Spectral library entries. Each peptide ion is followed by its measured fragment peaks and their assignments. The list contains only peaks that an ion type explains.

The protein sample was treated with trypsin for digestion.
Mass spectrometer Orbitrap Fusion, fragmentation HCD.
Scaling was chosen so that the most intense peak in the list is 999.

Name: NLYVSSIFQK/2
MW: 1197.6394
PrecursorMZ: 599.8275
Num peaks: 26
120.081 176 imm F
129.102 156 y1-H2O+
130.086 52 y1-NH3+
136.076 456 imm Y
147.113 106 y1+
183.113 167 internal-SI-H2O
200.139 999 a2+
201.123 45 internal-SI
228.134 258 b2+
235.144 75 internal-YV-CO
249.160 56 internal-LY-CO
257.161 73 y2-H2O+
258.145 103 y2-NH3+
263.139 68 internal-YV
270.145 60 internal-SSI-H2O
275.172 89 y2+
276.134 89 internal-FQ
277.154 44 internal-LY
288.156 35 internal-SSI
391.198 257 b3+
422.240 258 y3+
435.224 33 internal-SSIF
622.356 71 y5+
709.389 282 y6+
808.457 265 y7+
971.520 317 y8+
Assignment confidence: 99%

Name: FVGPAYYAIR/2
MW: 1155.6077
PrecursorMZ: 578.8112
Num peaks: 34
120.081 662 imm F
127.087 120 internal-GP-CO
136.076 65 imm Y
141.102 48 internal-PA-CO
155.081 137 internal-GP
158.093 13 y1-NH3+
169.097 60 internal-PA
175.119 124 y1+
207.113 17 internal-AY-CO
219.149 684 a2+
226.119 106 internal-GPA
235.108 15 internal-AY
247.144 117 b2+
271.176 19 y2-NH3+
288.203 24 y2+
304.166 35 b3+
327.134 20 internal-YY
332.160 22 internal-PAY
342.213 21 y3-NH3+
359.240 87 y3+
389.183 17 internal-GPAY
398.171 25 internal-AYY
427.232 145 y7++
455.744 21 y8++
505.277 26 y9++
522.304 243 y4+
566.257 14 internal-PAYYA
668.335 14 y5-NH3+
685.367 311 y5+
756.404 275 y6+
853.455 182 y7+
893.454 44 y8-NH3+
910.478 999 y8+
1009.546 57 y9+
Assignment confidence: 99%